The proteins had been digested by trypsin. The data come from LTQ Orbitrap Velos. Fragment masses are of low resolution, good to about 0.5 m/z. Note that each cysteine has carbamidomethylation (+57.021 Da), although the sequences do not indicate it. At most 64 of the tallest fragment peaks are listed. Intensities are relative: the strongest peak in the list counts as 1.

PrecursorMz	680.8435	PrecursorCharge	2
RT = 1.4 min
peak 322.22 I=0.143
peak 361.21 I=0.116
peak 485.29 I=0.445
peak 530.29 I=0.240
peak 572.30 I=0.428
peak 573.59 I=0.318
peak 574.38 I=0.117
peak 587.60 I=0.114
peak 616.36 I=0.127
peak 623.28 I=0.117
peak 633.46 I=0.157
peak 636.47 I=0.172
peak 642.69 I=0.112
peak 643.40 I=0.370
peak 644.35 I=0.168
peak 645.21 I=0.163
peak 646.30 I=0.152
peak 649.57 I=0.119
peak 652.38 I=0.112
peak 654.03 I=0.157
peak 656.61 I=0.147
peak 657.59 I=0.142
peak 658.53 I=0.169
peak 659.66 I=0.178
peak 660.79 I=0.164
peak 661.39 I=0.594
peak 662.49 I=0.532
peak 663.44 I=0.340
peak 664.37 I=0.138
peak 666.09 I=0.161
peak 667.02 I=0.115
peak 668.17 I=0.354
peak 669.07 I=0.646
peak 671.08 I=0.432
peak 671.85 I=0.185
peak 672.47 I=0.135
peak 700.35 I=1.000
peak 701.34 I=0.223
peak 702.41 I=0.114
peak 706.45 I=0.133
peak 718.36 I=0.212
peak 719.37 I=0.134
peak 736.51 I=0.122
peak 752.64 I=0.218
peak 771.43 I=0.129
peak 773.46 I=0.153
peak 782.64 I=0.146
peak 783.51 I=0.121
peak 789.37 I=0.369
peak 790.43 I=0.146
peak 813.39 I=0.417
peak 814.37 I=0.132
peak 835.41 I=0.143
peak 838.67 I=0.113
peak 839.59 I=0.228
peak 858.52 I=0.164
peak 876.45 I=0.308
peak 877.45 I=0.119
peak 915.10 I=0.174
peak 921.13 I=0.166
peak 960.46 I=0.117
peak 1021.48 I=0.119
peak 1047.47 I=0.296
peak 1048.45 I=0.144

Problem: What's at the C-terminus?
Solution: Arginine, written R.

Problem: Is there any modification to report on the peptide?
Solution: None to report.

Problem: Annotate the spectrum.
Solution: 322.22 -> y_2 | 485.29 -> y_3 | 572.30 -> y_4 | 643.40 -> y_5 | 700.35 -> y_6 | 813.39 -> y_7 | 960.46 -> y_8 | 1047.47 -> y_9 | 661.39 -> b_6 | 718.36 -> b_7 | 789.37 -> b_8 | 876.45 -> b_9 | 530.29 -> b_5-H2O | 771.43 -> b_8-H2O | 858.52 -> b_9-H2O | 1021.48 -> b_10-H2O | 644.35 -> y_5 13C | 701.34 -> y_6 13C | 790.43 -> b_8 13C | 814.37 -> y_7 13C | 877.45 -> b_9 13C | 1048.45 -> y_9 13C

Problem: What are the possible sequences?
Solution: DVVSFLGASYFR
Confidence in the match: 99%

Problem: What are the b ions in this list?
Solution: b6, b7, b8 and b9.

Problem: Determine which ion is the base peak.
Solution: You are looking at y_6 at m/z 700.35, which corresponds to the last 6 residues (GASYFR), charge 1+.

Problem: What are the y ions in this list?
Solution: y2, y3, y4, y5, y6, y7, y8 and y9.